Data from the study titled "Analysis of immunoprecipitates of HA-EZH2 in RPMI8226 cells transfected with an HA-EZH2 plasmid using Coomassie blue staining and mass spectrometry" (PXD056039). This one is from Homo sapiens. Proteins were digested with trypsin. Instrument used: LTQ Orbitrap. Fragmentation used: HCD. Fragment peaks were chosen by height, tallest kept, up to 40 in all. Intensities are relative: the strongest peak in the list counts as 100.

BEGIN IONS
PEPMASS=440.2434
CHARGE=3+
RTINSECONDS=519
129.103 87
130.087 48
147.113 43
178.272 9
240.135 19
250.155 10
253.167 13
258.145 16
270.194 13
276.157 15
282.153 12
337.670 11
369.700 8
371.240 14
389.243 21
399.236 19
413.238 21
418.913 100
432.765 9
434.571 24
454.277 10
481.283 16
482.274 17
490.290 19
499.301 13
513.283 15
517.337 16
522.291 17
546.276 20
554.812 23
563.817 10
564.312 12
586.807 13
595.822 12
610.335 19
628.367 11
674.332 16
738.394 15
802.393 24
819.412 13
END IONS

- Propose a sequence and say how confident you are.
  LREM(+15.99)QQKLEK (confidence 99%)

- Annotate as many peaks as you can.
  129.10 -> y1-H2O; 130.09 -> y1-NH3; 147.11 -> y1; 253.17 -> b2-NH3; 258.15 -> y2-H2O; 270.19 -> b2; 276.16 -> y2; 337.67 -> b5++; 371.24 -> a3; 389.24 -> y3; 399.24 -> b3; 418.91 -> precursor-CH4SO+++; 434.57 -> precursor-NH3+++; 482.27 -> b4-CH4SO; 513.28 -> b8-H2O++; 517.34 -> y4; 522.29 -> b8++; 546.28 -> b4; 586.81 -> b9++; 610.34 -> b5-CH4SO; 628.37 -> y5-NH3; 674.33 -> b5; 738.39 -> b6-CH4SO; 802.39 -> b6